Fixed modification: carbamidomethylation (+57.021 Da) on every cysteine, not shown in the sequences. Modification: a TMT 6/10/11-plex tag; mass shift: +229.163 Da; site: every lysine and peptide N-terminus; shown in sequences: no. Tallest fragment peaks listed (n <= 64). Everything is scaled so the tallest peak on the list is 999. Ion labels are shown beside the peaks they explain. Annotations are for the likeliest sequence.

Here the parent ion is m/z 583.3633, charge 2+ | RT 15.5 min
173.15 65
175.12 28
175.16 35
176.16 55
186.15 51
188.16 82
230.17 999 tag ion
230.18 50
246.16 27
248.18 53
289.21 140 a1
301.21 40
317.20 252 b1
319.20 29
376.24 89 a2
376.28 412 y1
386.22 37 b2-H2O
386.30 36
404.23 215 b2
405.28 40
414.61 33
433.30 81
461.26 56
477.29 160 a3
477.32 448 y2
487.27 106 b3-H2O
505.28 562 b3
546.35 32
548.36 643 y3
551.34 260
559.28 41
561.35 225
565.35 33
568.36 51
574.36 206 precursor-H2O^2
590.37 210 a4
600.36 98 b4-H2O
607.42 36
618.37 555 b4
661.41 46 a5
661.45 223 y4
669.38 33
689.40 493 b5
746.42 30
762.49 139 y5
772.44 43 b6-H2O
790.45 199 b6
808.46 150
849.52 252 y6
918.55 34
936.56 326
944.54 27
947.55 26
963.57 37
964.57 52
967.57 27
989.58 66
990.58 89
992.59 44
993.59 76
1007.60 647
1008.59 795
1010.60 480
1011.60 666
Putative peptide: SSTIATK
Probability: 99%
Modifications: only the fixed ones; Monoisotopic mass: 1164.7120 Da; Precursor error: +0.1 ppm; Explained intensity: 56%; Bond coverage: 6 of 6; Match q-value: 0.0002; Measured neutral mass: 1164.712 Da; Stretches of unproven order: none

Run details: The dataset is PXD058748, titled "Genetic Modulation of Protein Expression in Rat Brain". Sample: Rattus norvegicus. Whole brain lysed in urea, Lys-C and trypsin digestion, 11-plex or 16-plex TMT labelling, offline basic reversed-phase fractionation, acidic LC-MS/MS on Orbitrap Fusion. Conditions of this sample: material: whole brain. The proteins underwent trypsin digestion. Fragmentation: HCD; instrument: Orbitrap Fusion.